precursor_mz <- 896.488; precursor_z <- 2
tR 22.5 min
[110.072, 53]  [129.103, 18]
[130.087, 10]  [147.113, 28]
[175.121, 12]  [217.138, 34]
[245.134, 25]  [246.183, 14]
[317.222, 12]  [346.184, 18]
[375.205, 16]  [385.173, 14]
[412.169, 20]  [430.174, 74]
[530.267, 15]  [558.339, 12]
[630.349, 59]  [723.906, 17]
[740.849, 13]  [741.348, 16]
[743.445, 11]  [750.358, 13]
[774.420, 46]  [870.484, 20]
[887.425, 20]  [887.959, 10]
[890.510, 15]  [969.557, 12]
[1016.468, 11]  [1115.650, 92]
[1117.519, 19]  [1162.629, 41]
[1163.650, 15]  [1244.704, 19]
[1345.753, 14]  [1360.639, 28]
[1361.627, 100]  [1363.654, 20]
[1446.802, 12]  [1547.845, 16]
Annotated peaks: 147.11 y1+ +K | 246.18 y2+ +V | 317.22 y3+ +A | 630.35 y6+ +PSE | 743.45 y7+ +I | 890.51 y8+ +F | 1115.65 y10+ +PK | 558.34 y10++ | 1244.70 y11+ +E | 1345.75 y12+ +T | 1446.80 y13+ +T | 723.91 y13++ | 1547.85 y14+ +T | 774.42 y14++ | 245.13 b2+ +MI | 346.18 b3+ +T | 1162.63 b10+ | 129.10 y1-H2O+ | 130.09 y1-NH3+ | 530.27 b5-H2O+ | 217.14 a2+ | 887.96 p-NH3++ | 385.17 int(PSEA)
Assignment: MITTTEPKFIPSEAVK, 0.99
Molecular formula: C81H134N18O25S
Bonds covered: 11 of 15
Residues whose order the peaks leave open: M1-I2, P7-K8, P11-E13

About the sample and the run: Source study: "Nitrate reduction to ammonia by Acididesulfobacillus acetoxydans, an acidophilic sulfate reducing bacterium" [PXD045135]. The biological material was derived from Acididesulfobacillus acetoxydans. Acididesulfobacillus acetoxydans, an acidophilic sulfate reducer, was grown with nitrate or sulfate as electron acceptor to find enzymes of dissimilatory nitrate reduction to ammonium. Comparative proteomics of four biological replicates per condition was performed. Sample conditions: strain: DSM 29876; material: cells; medium: anoxic basal medium with glycerol and yeast extract; time: mid-exponential phase; treatment: sulfate as electron acceptor (20 mM sulfate). The protein sample was treated with trypsin for digestion. MS instrument: Orbitrap Exploris 480 | fragmentation: HCD.